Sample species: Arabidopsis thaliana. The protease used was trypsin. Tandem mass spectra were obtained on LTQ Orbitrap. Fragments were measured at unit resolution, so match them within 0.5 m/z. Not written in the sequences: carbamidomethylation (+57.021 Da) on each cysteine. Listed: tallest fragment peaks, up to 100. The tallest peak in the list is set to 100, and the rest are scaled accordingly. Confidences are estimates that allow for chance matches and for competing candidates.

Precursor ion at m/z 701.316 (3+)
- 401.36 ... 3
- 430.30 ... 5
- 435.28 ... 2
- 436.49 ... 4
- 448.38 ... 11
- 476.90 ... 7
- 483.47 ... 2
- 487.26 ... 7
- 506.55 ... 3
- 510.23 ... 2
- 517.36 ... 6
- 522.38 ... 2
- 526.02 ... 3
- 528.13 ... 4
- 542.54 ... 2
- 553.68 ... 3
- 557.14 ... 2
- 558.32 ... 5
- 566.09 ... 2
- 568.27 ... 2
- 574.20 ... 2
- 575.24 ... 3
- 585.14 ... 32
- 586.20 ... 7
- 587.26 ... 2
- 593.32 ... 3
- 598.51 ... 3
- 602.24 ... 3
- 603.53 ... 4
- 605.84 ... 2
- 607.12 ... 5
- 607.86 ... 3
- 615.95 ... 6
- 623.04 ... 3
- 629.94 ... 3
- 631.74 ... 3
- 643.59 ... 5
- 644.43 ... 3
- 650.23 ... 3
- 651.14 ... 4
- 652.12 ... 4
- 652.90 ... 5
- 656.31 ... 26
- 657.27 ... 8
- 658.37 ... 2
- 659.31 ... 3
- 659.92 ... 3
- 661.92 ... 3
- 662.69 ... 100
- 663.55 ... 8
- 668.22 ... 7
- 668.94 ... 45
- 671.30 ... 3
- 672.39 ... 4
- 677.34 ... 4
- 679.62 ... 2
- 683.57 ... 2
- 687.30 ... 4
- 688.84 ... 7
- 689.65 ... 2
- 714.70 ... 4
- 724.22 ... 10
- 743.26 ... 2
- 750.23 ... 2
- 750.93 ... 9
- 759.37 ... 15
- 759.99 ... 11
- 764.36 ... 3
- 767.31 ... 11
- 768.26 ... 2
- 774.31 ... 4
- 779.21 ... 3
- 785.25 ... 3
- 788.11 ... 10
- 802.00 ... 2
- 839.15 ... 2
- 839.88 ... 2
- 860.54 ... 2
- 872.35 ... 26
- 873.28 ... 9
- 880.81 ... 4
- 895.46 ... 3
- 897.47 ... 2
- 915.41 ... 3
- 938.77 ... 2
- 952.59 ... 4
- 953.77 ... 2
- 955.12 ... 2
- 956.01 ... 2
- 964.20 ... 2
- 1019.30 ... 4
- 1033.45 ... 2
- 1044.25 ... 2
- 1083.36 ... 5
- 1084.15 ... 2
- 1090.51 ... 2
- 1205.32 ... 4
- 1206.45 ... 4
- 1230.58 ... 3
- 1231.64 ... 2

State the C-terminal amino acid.
Arginine, i.e. R.

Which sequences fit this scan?
LKVDNNNVDAFSEAGWS(+79.97)R (prob. 99%)

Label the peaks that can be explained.
* 528.13 = y3
* 585.14 = y4
* 656.31 = y5
* 785.25 = y6
* 872.35 = y7
* 1090.51 = y9
* 897.47 = b8
* 1230.58 = b11
* 724.22 = b13(2+)
* 759.37 = b14(2+)
* 788.11 = b15(2+)
* 430.30 = y3-H3PO4
* 487.26 = y4-H3PO4
* 558.32 = y5-H3PO4
* 687.30 = y6-H3PO4
* 774.31 = y7-H3PO4
* 915.41 = b17-H3PO4(2+)
* 668.94 = precursor-H3PO4(3+)
* 586.20 = y4 M+1
* 657.27 = y5 M+1
* 873.28 = y7 M+1
* 1231.64 = b11 M+1

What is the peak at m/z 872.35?
At m/z 872.35 the ion is y7, which denotes the last 7 residues (SEAGWSR), charge 1+.

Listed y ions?
y3, y4, y5, y6, y7 and y9.

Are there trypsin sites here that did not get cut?
1 found, after K2.

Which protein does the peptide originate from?
Uncharacterized TPR repeat-containing protein At2g32450 (At2g32450, Q8S8L9), residues 166 to 183 (other genes whose proteins hold it: 1).